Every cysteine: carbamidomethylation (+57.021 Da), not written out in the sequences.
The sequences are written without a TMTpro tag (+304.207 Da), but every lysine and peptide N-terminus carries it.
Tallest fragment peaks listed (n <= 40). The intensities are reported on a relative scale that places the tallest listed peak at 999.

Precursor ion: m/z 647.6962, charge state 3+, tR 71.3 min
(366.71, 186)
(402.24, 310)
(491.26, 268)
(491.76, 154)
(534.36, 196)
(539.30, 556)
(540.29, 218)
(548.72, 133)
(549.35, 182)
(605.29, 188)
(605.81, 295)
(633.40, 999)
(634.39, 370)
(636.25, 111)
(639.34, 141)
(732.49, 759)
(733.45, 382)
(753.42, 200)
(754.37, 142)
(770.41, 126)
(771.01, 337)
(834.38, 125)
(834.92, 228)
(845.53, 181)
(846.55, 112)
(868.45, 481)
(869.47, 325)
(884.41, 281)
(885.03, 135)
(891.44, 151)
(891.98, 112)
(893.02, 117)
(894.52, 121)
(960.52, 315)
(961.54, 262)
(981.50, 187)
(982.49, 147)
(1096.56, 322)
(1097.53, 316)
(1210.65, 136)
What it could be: {"TAGVVLDLDDVHQVR": "confident, 99%"}
Molecular formula: C78[13C]7H142N22[15N]2O27
Intensity explained: 72%
Bonds covered: 11 of 14
Source protein: Diacylglycerol O-acyltransferase (KY5_7376, A0A291QLP0)
Taxon: Streptomyces formicae
Neutral mass: 1940.067 Da
Order not fixed by the main ion series: T1-G3, D10-V11
Fragment assignments: b4 (633.40); b5 (732.49); y4 (539.30); y7 (868.45); b5 13C (733.45); b4 13C (634.39); y7 13C (869.47); y9 (1096.56); b7 (960.52); y3 (402.24); y10++ (605.81); b14++ (884.41); y8++ (491.26); b13++ (834.92); y4 13C (540.29); y6 (753.42); b3 (534.36); y8 (981.50); b6 (845.53); y8 13C (982.49); y9++ (548.72); b12++ (770.41); b6 13C (846.55)

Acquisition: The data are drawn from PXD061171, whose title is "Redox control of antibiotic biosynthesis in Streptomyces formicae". Sample source (organism): Streptomyces formicae. Sample conditions: material: whole-cell biomass; medium: SFM agar; time: 5 days growth. Digestion of the proteins employed trypsin. Acquisition details: instrument Orbitrap Eclipse, fragmentation CID. The fragment scans are low resolution (about ±0.5 m/z).